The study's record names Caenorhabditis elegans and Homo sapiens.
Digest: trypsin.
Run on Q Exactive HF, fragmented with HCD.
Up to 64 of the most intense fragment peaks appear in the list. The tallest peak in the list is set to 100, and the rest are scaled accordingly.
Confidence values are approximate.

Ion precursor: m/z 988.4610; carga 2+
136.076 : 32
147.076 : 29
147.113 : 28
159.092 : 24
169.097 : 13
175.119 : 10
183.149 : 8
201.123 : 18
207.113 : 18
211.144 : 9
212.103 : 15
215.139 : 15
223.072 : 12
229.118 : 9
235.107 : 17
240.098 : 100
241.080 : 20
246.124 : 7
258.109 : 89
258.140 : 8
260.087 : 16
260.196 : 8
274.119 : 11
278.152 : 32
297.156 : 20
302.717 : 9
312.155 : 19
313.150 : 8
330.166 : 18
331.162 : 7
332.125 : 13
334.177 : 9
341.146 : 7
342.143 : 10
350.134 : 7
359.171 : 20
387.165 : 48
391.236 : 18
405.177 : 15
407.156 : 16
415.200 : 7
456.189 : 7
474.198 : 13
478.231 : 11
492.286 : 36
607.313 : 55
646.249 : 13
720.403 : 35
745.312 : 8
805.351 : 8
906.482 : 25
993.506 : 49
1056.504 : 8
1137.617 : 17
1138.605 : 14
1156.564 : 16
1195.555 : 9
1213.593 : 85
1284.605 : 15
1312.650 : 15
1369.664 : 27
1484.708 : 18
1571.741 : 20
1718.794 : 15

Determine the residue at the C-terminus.
Lysine, i.e. K.

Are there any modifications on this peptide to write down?
Nope.

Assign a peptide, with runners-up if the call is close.
EQFSDGVGYSWIDTLMK
Reliability: 99%

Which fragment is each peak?
y1	147.113
y2	278.152
y3	391.236
y4	492.286
y5	607.313
y6	720.403
y7	906.482
y8	993.506
y9	1156.564
y10	1213.593
y11	1312.650
y13	1484.708
y14	1571.741
y15	1718.794
b2	258.109
b3	405.177
b2-H2O	240.098
b2-NH3	241.080
b3-H2O	387.165
b4-H2O	474.198
b6-H2O	646.249
b7-H2O	745.312
internal ID-CO	201.123
internal FS-CO	207.113
internal TL	215.139
internal ID	229.118
internal FS	235.107
internal SW-CO	246.124
internal SDG	260.087
internal SW	274.119
internal IDT-H2O	312.155
internal IDT	330.166
internal FSD-H2O	332.125
internal FSD	350.134
internal FSDG	407.156
internal WID	415.200
imm. Y	136.076
imm. W	159.092